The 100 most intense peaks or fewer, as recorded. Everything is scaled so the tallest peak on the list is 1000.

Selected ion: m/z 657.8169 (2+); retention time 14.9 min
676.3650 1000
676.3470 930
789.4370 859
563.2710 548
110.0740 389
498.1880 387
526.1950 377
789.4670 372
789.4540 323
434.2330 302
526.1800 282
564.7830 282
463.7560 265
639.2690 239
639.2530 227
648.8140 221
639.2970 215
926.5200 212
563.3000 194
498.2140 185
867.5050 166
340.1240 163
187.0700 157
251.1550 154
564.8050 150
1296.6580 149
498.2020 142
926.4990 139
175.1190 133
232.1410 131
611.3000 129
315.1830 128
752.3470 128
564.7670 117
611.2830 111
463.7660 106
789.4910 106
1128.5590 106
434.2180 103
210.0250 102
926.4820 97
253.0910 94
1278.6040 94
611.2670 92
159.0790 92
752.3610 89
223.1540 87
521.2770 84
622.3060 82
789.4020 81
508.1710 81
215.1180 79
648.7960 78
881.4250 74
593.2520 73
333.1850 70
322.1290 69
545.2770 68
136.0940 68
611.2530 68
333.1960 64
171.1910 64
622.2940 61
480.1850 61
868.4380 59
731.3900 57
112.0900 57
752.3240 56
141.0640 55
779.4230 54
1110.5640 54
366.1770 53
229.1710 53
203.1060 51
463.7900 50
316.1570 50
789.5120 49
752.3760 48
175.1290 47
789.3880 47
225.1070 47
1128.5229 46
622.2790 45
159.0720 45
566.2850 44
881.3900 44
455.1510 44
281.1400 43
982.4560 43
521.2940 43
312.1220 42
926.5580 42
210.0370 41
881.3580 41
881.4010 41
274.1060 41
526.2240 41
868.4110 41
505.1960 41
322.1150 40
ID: ADSDHLLETTGR - 0.99
Mods: none
Elemental formula: C53H87N17O22
Calculated monoisotopic mass: 1313.6212 Da
Precursor mass error: -1.5 ppm
Bonds covered: 11 of 11
Protein: Ketol-acid reductoisomerase (NADP(+)) (ilvC, A0A423UYU1)
Position in protein: 308-319
Neutral mass: 1313.619 Da
Residues whose order the peaks leave open: none
Explained peaks: y1 (175.1190), y2 (232.1410), y3 (333.1850), y4 (434.2330), y5 (563.2710), y6 (676.3650), y7 (789.4540), y8 (926.4990), y8++ (463.7560), y9++ (521.2770), y10 (1128.5590), y10++ (564.7830), y11++ (622.2940), b2 (187.0700), b3 (274.1060), b5 (526.1950), b6 (639.2690), b7 (752.3610), b8 (881.4010), b9 (982.4560), y2-NH3 (215.1180), y3-H2O (315.1830), y3-NH3 (316.1570), y5-H2O (545.2770), y10-H2O (1110.5640), b5-H2O (508.1710), a2 (159.0790), precursor-H2O++ (648.8140), int. SDH-H2O (322.1150), int. SDH (340.1240), int. DHL (366.1770), int. DSDH (455.1510), imm(H) (110.0740)

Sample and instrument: In terms of species, the sample is from Streptomyces globisporus. Sample conditions: material: mycelium; setting: rhizosphere isolate of wild medicinal plants; medium: ISP-4 broth; time: 3 days growth; extract: intracellular proteins, tryptic digest. The protease used was trypsin. What were the spectra measured on? TripleTOF 5600.